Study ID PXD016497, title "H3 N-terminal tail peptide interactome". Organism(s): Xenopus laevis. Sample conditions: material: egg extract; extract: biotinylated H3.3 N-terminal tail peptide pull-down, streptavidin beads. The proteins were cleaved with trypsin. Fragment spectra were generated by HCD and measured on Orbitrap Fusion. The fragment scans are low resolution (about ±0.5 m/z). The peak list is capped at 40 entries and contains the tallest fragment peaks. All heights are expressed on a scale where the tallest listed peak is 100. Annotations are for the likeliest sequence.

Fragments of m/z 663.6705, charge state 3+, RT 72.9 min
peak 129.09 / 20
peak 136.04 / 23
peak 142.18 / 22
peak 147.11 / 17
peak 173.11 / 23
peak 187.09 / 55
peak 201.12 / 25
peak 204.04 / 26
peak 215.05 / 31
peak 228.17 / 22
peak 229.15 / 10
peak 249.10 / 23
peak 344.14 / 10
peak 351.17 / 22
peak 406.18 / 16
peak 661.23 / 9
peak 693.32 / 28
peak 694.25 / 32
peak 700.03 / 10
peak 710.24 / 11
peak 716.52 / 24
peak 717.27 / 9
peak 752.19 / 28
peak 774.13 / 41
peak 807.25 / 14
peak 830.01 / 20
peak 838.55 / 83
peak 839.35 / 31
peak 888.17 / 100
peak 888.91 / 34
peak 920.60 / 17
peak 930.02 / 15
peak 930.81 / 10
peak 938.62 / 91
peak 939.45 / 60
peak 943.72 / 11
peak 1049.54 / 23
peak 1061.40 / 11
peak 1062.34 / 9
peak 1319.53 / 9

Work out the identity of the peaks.
129.09 [y1-H2O], 136.04 [immonium Y], 147.11 [y1], 187.09 [a2], 204.04 [y2], 215.05 [b2], 351.17 [y3], 661.23 [y5], 716.52 [y11^2+], 774.13 [y12^2+], 838.55 [y13^2+], 888.17 [y14^2+], 938.62 [y15^2+], 1061.40 [y8], 1062.34 [y8 iso1]

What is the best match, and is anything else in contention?
ITVEDLEKERDFYFGK, probability 99%

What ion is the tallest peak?
At m/z 888.17 the ion is y14^2+, which denotes the last 14 residues (VEDLEKERDFYFGK), charge 2+.

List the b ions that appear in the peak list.
b2.